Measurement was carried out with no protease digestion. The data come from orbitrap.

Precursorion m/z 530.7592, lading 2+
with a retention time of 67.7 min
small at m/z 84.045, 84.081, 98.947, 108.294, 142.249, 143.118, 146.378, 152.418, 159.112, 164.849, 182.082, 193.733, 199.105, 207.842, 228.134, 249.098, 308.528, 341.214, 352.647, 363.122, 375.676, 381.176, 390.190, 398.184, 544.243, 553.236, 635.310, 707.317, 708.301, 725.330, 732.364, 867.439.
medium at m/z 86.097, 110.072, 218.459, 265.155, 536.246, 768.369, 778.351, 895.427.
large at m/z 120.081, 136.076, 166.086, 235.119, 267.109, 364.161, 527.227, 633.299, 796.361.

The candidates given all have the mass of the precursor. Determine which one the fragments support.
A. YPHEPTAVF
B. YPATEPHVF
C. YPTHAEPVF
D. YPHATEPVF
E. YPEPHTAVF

Candidate A. Counting the matched b and y ions gives 7 for A, 4 for B, 4 for C, 5 for D and 5 for E.

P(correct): 0.99
Annotated peaks: 84.045 E-H2O immonium | 110.072 H immonium | 120.081 F immonium | 136.076 Y immonium | 166.086 y1 | 235.119 PH internal | 249.098 HE-H2O internal | 265.155 y2 | 267.109 HE internal | 364.161 PHE internal | 398.184 b3 | 527.227 b4 | 633.299 PHEPTA internal | 707.317 b6-H2O | 725.330 b6 | 768.369 a7 | 778.351 b7-H2O | 796.361 b7 | 867.439 a8 | 895.427 b8